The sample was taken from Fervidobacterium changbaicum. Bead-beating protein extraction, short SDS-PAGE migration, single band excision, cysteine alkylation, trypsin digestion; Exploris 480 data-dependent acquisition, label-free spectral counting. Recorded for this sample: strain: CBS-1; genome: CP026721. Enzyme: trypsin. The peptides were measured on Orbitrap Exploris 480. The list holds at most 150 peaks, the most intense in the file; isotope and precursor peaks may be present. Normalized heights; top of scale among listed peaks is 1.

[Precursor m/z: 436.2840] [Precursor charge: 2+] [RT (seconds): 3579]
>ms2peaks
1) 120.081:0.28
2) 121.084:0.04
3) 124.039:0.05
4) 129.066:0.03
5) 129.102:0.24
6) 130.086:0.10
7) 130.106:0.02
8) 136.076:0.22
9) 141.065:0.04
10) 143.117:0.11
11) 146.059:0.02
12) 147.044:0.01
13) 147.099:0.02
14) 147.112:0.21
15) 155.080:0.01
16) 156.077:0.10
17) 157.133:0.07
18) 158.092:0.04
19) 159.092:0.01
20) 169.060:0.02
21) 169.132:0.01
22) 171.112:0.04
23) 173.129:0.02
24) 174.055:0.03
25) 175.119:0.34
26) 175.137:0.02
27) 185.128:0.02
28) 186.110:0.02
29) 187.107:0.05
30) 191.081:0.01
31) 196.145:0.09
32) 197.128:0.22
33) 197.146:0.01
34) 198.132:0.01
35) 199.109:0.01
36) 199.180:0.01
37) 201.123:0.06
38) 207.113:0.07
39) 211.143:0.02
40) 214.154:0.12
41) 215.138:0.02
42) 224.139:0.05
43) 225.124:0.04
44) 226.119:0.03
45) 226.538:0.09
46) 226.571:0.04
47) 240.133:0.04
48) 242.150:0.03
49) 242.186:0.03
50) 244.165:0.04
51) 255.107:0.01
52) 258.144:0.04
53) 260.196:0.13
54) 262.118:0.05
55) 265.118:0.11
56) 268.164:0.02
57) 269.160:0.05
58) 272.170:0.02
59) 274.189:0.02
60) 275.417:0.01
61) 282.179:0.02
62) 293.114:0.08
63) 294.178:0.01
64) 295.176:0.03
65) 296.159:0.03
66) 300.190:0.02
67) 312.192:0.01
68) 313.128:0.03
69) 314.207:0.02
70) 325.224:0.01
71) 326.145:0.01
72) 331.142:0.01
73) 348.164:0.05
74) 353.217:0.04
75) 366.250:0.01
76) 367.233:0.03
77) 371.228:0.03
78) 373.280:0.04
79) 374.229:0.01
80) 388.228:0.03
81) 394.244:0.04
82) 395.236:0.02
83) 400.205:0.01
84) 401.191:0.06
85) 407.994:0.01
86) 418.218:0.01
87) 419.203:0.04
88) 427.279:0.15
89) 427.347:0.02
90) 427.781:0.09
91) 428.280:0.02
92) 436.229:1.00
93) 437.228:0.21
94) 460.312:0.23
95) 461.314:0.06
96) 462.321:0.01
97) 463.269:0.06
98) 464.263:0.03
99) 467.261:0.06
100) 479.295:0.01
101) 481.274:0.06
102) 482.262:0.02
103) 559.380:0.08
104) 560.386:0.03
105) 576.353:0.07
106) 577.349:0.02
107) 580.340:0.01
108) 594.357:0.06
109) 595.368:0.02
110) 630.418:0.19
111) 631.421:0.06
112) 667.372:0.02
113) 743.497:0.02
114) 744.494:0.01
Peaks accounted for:
- y1-H2O, 129.102
- y1-NH3, 130.086
- y1-H2O iso1, 130.106
- y1, 147.112
- a2, 214.154
- b2-H2O, 224.139
- b2-NH3, 225.124
- internal AVS-H2O, 240.133
- b2, 242.150
- y2-H2O, 242.186
- internal AVS, 258.144
- y2, 260.196
- internal VSL-H2O, 282.179
- b3-H2O, 295.176
- b3-NH3, 296.159
- internal VSL, 300.190
- internal SLL, 314.207
- internal LAVS, 371.228
- y3, 373.280
- b4-H2O, 394.244
- precursor-H2O++, 427.279
- precursor-H2O++ iso1, 427.781
- precursor-H2O++ iso2, 428.280
- y4, 460.312
- y4 iso1, 461.314
- y4 iso2, 462.321
- b5-H2O, 481.274
- b5-NH3, 482.262
- y5, 559.380
- y5 iso1, 560.386
- b6-H2O, 594.357
- y6, 630.418
- y6 iso1, 631.421
- y7, 743.497
- y7 iso1, 744.494
Proposed peptide: QLAVSLLK, probability 99%
Modified residues: none | Precursor mass error: -0.5 ppm | Protein: ABC transporter substrate-binding protein (CBS1_04840, A0ABX5QRL8) | Taxon: Fervidobacterium changbaicum | Observed mass: 870.553 Da | Specificity: one end was not made by the enzyme